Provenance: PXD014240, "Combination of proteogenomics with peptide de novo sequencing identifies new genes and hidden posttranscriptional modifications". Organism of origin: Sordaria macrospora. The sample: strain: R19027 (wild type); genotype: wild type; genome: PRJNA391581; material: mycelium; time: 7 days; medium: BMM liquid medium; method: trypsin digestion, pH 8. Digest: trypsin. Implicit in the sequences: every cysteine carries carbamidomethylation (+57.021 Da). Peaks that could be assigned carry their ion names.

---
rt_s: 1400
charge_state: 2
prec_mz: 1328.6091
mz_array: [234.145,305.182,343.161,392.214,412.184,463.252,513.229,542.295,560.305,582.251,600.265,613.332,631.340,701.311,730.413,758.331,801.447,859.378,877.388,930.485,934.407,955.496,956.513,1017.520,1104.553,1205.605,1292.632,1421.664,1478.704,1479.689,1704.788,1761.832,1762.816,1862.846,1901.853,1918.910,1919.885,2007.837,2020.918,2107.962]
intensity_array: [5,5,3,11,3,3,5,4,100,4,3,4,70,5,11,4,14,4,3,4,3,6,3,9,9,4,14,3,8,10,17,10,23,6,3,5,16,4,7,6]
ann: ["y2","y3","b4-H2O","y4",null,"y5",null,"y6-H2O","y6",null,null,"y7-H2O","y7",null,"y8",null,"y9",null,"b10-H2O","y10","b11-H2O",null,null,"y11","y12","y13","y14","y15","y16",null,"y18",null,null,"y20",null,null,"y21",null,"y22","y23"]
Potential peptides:
* ATSTSTSTGTGPEGESTSSEAVAPASASK (confidence 99%)
Mods: none | Precursor error: +1.6 ppm | From protein: Dynein light chain (SMACR_06309, A0A8S9A3J0) | Position in protein: 40-68 | Species: Sordaria macrospora